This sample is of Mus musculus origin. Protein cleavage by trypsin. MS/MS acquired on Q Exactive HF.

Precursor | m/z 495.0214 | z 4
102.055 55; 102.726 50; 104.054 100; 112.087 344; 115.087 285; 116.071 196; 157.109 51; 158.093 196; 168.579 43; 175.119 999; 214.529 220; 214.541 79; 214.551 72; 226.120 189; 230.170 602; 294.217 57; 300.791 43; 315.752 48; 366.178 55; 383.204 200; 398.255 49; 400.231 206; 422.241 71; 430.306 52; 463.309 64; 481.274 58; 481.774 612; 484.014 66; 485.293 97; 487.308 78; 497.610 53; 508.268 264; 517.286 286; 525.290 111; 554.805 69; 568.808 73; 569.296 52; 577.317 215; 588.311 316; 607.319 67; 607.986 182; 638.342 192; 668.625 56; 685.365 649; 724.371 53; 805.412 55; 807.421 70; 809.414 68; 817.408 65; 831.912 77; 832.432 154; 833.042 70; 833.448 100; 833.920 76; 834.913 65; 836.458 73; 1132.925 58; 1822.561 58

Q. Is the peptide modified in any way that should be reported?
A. Yes, this peptide carries a TMT 6/10/11-plex tag on the N-terminus and a TMT 6/10/11-plex tag on K1.

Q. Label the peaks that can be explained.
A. 175.119: y1 +R | 400.231: y3 +PQ | 588.311: y5 +ST | 685.365: y6 +P | 508.268: y9^2+ +SSR | 294.217: b1^2+ +(tmt)-K(tmt) | 481.774: b4^2+ +MED | 525.290: b5^2+ +S | 568.808: b6^2+ +S | 157.109: y1-H2O | 158.093: y1-NH3 | 383.204: y3-NH3 | 638.342: b7-NH3^2+ | 226.120: internal-PQ | 102.055: imm E | 104.054: imm M | 112.087: imm R-NH3 | 230.170: intact tag

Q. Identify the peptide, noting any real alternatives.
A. (tmt)-K(tmt)MEDSSRPSTPQR, very high